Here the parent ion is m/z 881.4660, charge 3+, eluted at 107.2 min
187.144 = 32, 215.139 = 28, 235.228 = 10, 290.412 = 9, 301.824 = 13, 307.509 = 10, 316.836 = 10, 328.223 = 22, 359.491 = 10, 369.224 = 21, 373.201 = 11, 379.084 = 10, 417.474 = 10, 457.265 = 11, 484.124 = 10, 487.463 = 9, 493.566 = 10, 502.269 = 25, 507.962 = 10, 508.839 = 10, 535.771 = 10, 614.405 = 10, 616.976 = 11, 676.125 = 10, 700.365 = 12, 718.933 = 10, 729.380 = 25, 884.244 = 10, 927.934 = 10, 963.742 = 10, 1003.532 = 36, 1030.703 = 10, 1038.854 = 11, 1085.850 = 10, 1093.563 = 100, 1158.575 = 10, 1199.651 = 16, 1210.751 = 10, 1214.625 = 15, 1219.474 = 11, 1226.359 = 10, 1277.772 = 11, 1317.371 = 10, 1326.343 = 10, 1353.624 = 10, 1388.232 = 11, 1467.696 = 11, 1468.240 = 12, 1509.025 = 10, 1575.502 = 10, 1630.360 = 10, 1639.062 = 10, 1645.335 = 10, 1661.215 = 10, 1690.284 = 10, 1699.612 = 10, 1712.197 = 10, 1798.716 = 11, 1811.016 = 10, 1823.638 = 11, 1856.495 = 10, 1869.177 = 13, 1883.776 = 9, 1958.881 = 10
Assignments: 369.22 (y3 +PPR); 1003.53 (y9); 502.27 (y9²⁺); 1199.65 (y11 +PV); 700.37 (y13²⁺ +EA); 1093.56 (y21²⁺); 1214.63 (y23²⁺ +LE); 215.14 (b2 +TL); 328.22 (b3 +L); 457.27 (b4 +E); 187.14 (a2)
Possible identities:
- TLLEPAGFEVVSEAPVPAELSHPPR (90%)
PTMs: none
Chemical formula: C120H188N30O37
Share of listed intensity explained: 36%
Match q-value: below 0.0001
Organism: Chlamydomonas reinhardtii
Precursor neutral mass: 2641.376 Da

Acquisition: Sample organism: Chlamydomonas reinhardtii. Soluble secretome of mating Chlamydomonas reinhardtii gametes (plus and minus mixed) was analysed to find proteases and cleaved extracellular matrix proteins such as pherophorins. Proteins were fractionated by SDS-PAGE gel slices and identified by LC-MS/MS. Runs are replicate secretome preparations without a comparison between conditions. Conditions of this sample: material: soluble secretome of mating gametes; extract: SDS-PAGE gel slice, tryptic digest. Enzyme used for proteolysis: trypsin. Mass spectrometer used: Orbitrap Fusion.